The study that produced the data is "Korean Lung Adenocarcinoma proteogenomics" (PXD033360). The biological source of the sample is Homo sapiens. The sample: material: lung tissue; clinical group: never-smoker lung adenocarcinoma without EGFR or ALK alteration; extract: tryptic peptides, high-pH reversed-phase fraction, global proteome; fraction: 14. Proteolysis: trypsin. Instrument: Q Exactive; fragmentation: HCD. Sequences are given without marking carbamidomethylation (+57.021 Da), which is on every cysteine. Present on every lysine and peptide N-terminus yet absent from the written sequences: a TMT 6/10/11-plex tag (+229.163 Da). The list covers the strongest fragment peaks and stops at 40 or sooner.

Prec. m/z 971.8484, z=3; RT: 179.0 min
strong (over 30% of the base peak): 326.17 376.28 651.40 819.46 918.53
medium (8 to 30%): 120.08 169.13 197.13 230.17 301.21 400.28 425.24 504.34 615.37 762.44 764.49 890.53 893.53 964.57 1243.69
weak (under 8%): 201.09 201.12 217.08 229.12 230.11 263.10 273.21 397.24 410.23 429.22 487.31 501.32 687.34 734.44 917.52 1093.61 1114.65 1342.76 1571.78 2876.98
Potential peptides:
1. AVTNFGVPVEVFDSEEAEIFQK | 99%
Modified residues: only the fixed ones
Chemical formula: C128[13C]8H207N27[15N]2O41
Matched intensity: 96%
Species: Homo sapiens
Precursor neutral mass: 2912.523 Da
Order taken from the database: P8-V9, F12-E15
Peak identities: 376.28 y1 +K | 504.34 y2 +Q | 651.40 y3 +F | 764.49 y4 +I | 893.53 y5 +E | 964.57 y6 +A | 1093.61 y7 +E | 1571.78 y11 | 301.21 b1 +A | 400.28 b2 +V | 501.32 b3 +T | 615.37 b4 +N | 762.44 b5 +F | 819.46 b6 +G | 918.53 b7 +V | 1114.65 b9 +PV | 1243.69 b10 +E | 1342.76 b11 +V | 487.31 y2-NH3 | 273.21 a1 | 734.44 a5 | 890.53 a7 | 169.13 internal VP-CO | 197.13 internal VP | 201.09 internal EA | 201.12 internal VT | 217.08 internal SE | 229.12 internal VE | 263.10 internal FD | 326.17 internal PVE | 425.24 internal VPVE | 687.34 internal PVEVFD | 120.08 immonium F | 230.17 intact tag